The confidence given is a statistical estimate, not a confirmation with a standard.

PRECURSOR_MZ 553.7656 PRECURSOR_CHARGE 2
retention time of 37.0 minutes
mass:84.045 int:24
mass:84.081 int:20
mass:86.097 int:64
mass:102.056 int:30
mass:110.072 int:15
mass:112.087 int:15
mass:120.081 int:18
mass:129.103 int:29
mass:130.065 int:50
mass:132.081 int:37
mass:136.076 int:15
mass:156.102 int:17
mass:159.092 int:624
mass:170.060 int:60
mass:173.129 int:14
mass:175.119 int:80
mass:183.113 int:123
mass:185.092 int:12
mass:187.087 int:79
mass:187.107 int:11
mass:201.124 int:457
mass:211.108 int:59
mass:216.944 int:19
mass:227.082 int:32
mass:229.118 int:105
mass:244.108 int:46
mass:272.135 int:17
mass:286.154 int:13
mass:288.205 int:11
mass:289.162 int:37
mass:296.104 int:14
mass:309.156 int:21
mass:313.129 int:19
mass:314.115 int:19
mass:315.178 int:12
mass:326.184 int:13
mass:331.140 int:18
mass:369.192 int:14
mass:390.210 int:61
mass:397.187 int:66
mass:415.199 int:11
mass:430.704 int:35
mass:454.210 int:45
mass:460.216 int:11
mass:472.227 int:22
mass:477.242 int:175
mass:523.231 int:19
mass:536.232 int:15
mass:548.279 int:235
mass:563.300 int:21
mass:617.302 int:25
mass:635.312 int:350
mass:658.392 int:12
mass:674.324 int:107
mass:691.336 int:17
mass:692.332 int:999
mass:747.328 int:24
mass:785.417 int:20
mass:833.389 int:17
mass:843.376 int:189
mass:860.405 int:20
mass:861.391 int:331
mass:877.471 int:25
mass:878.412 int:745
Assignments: 175.119 y1+, 289.162 y2+, 390.210 y3+, 477.242 y4+, 548.279 y5+, 635.312 y6+, 692.332 y7+, 878.412 y8+, 229.118 b2+, 415.199 b3+, 272.135 y2-NH3+, 460.216 y4-NH3+, 617.302 y6-H2O+, 309.156 y6-H2O++, 674.324 y7-H2O+, 860.405 y8-H2O+, 861.391 y8-NH3+, 430.704 y8-H2O++, 211.108 b2-H2O+, 397.187 b3-H2O+, 454.210 b4-H2O+, 102.056 a1+, 201.124 a2+, 244.108 int WG, 286.154 int VW, 313.129 int WGS-H2O, 331.140 int WGS, 84.045 immonium E-H2O, 112.087 immonium R-NH3, 159.092 immonium W
Shortlist:
1) EVWGSASTNR - 99%
Modified residues: none | Monoisotopic mass: 1105.5152 Da | Bond coverage: 8 of 9 | Protein match: ADP-ribosylation factor GTPase-activating protein 1 (ARFGAP1, Q8N6T3) | Residues: 365-374 | Observed mass: 1105.517 Da

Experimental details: Organism: Homo sapiens. Sample details: extract: MHC class I immunoprecipitated peptides. Measurement was carried out with no protease digestion. Note that the instrument was orbitrap.